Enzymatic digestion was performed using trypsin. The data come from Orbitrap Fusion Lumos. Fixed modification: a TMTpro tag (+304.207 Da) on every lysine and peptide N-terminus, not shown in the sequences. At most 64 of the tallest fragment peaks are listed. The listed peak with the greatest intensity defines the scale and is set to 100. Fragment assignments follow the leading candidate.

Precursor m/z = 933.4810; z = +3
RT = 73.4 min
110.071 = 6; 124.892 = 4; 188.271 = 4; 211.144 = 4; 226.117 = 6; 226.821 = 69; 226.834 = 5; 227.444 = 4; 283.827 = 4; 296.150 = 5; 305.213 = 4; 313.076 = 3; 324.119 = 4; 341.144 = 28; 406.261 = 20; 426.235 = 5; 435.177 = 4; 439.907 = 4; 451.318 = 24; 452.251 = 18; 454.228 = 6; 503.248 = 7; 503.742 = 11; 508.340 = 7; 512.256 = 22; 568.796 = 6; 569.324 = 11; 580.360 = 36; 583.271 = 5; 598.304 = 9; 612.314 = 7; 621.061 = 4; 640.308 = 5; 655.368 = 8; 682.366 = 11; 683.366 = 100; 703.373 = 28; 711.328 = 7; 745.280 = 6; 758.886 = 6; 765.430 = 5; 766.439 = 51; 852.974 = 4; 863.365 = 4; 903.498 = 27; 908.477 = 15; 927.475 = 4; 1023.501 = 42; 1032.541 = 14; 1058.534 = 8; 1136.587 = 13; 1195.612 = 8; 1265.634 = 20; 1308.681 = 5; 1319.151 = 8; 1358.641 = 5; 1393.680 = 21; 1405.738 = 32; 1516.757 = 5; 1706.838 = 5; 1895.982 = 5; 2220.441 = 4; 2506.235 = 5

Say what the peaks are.
451.318	y1
580.360	y2
766.439	y3
903.498	y4
452.251	y4(2+)
1032.541	y5
1195.612	y6
598.304	y6(2+)
1308.681	y7
1405.738	y8
703.373	y8(2+)
1058.534	y14(2+)
406.261	b1
569.324	b2
683.366	b3
908.477	b5
1023.501	b6
1136.587	b7
1265.634	b8
1393.680	b9
1516.757	y9-NH3
758.886	y9-NH3(2+)
655.368	a3
927.475	precursor-H2O(3+)
211.144	internal PL
226.117	internal PQ
341.144	internal PQD
454.228	internal PQDI
503.248	internal PLYE
583.271	internal PQDIE
640.308	internal PLYEH
711.328	internal PQDIEQ
110.071	Imm-H
305.213	tag ion

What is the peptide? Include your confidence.
- TYNPQDIEQPLYEHWEK (99%)

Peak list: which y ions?
y1, y2, y3, y4, y5, y6, y7, y8 and y14.

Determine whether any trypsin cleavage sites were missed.
The peptide contains none.

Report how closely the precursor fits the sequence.
The theoretical value, m/z 933.4809, yields a relative error of +0.1 ppm.